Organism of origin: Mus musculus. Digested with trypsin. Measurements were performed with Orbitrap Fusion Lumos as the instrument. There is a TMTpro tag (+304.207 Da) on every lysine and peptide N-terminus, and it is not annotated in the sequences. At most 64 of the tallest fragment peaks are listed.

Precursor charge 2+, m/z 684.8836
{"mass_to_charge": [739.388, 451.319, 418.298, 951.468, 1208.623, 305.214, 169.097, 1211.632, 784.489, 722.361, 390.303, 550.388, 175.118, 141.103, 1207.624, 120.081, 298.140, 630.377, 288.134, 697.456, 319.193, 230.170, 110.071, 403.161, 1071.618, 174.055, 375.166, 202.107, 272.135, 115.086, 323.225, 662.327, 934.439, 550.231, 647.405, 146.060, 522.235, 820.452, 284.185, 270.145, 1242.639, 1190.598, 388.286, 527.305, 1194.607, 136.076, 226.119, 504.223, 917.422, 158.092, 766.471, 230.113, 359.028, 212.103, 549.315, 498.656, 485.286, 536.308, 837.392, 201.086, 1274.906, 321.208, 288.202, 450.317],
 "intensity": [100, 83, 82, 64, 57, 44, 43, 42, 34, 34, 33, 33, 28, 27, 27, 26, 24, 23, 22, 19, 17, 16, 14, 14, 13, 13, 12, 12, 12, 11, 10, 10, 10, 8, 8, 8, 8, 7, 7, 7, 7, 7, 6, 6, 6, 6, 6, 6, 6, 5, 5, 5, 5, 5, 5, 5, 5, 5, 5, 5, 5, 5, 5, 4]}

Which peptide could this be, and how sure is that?
IPDW(+3.99)FLNR (confidence 0.90)

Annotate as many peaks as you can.
y1 (175.118) | y4 (549.315) | y5 (739.388) | y7 (951.468) | b1 (418.298) | b3 (630.377) | b4 (820.452) | y1-NH3 (158.092) | y2-NH3 (272.135) | y5-NH3 (722.361) | y6-NH3 (837.392) | y7-NH3 (934.439) | a1 (390.303) | PDW(+3.99) internal (403.161) | PDW(+3.99)F internal (550.231) | imm. F (120.081) | intact tag (305.214)